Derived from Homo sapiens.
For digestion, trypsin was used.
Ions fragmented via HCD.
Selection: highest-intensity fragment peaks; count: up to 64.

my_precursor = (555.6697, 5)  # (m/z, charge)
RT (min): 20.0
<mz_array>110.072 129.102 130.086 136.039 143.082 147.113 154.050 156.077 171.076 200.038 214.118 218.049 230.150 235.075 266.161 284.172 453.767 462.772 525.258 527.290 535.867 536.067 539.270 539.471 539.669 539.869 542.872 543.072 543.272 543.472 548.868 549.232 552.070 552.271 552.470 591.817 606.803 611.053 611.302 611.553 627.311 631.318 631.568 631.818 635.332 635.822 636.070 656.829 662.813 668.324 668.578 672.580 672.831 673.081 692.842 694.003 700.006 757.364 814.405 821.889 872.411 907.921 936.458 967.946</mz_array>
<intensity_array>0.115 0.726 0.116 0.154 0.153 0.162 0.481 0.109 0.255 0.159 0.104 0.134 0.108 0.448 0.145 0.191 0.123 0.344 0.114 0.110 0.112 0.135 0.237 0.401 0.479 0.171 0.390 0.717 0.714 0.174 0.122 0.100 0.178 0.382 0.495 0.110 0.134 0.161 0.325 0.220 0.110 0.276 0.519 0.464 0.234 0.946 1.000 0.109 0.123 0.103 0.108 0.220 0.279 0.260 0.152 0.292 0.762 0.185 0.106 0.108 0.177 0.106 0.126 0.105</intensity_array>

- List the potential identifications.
  SM(+15.99)VNTKPEKTEEDSEEVREQKHK, 0.99

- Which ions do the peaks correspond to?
  m/z 110.07: immonium H
m/z 129.10: y1-H2O
m/z 130.09: y1-NH3
m/z 147.11: y1
m/z 171.08: b2-CH4SO
m/z 235.08: b2
m/z 266.16: y2-H2O
m/z 284.17: y2
m/z 453.77: y7-H2O++
m/z 462.77: y7++
m/z 527.29: y8++
m/z 542.87: p-CH4SO^5
m/z 543.07: p-CH4SO^5 M+1
m/z 543.27: p-CH4SO^5 M+2
m/z 543.47: p-CH4SO^5 M+3
m/z 549.23: b5
m/z 552.07: p-H2O^5
m/z 552.27: p-NH3^5
m/z 552.47: p-NH3^5 M+1
m/z 591.82: y9++
m/z 635.33: y10++
m/z 692.84: y11++
m/z 700.01: y17+++
m/z 757.36: y12++
m/z 814.41: y20+++
m/z 821.89: y13++
m/z 872.41: y14++
m/z 936.46: y15++

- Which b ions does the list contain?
  b2 and b5.

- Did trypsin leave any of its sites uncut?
  3, on the C-terminal side of K9, R18 and K21.

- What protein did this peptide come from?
  Hsp90 co-chaperone Cdc37 (CDC37, Q16543), residues 127 to 149.